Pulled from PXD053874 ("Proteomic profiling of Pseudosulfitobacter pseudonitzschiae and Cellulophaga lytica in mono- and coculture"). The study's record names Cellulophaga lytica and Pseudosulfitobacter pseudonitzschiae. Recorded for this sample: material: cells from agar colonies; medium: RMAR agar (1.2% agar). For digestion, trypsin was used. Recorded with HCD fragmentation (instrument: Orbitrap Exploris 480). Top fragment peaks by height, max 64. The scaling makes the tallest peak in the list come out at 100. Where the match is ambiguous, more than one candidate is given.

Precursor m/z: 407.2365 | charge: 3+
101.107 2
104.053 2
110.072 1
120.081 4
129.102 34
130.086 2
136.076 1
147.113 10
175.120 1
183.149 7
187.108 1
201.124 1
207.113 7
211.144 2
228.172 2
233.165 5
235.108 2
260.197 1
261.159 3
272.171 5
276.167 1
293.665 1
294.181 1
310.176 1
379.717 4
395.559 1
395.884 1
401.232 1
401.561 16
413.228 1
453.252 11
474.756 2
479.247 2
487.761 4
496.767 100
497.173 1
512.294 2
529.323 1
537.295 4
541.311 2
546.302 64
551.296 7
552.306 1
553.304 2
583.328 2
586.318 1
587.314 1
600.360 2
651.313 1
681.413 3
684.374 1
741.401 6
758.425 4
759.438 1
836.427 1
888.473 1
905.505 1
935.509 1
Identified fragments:
ion	m/z
y(1) +R	175.120
y(2) +P	272.171
y(4) +TR	529.323
y(5) +A	600.360
y(7) +GT	758.425
y(7)^2	379.717
y(8) +F	905.505
y(8)^2	453.252
y(9)^2 +S	496.767
y(10)^2 +V	546.302
b(2) +KV	228.172
y(4)-17	512.294
y(5)-17	583.328
y(6)-17	684.374
y(7)-17	741.401
y(8)-17	888.473
y(9)-18^2	487.761
y(10)-18^2	537.295
b(2)-17	211.144
a(1)	101.107
precursor-18^3	401.232
precursor-17^3	401.561
int VS	187.108
int SF-28	207.113
int SF	235.108
imm(F)	120.081
Best hit: KVSFGTATRPR
Est. probability: 99%
Calculated monoisotopic mass: 1218.6833 Da; Explained intensity: 71%; Cleavages seen: 8 of 10; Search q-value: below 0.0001; Observed mass: 1218.688 Da